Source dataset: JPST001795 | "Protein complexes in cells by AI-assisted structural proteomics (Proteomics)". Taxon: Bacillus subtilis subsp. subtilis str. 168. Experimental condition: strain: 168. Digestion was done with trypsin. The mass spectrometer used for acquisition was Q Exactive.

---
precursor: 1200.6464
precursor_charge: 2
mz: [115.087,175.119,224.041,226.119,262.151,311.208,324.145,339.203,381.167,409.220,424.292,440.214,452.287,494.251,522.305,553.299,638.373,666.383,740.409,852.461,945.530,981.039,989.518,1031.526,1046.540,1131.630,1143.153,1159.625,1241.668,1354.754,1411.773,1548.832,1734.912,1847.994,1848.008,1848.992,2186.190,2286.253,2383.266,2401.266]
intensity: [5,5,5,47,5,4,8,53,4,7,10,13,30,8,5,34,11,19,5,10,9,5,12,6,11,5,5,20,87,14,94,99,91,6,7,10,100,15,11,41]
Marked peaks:
175.12 → y1 +R
262.15 → y2 +S
409.22 → y3 +F
522.31 → y4 +L
740.41 → y6 +AF
1031.53 → y8 +YQ
1241.67 → y10 +PL
1354.75 → y11 +L
1411.77 → y12 +G
1548.83 → y13 +H
1734.91 → y14 +W
1847.99 → y15 +I
981.04 → y16^2 +L
2186.19 → y18 +PQ
440.21 → b4
553.30 → b5 +L
666.38 → b6 +I
852.46 → b7 +W
989.52 → b8 +H
1046.54 → b9 +G
1159.63 → b10 +L
1131.63 → a10
226.12 → int PQ
324.15 → int WH
339.20 → int PQL
381.17 → int WHG
452.29 → int PQLI
494.25 → int IWHG
1848.99 → y15+i
Best hit: DVPQLIWHGLPLYQAFLFSR
Reliability: 0.99
Formula: C117H170N28O27 | Error: -0.3 ppm | Share of listed intensity explained: 87% | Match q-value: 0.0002 | Precursor neutral mass: 2399.278 Da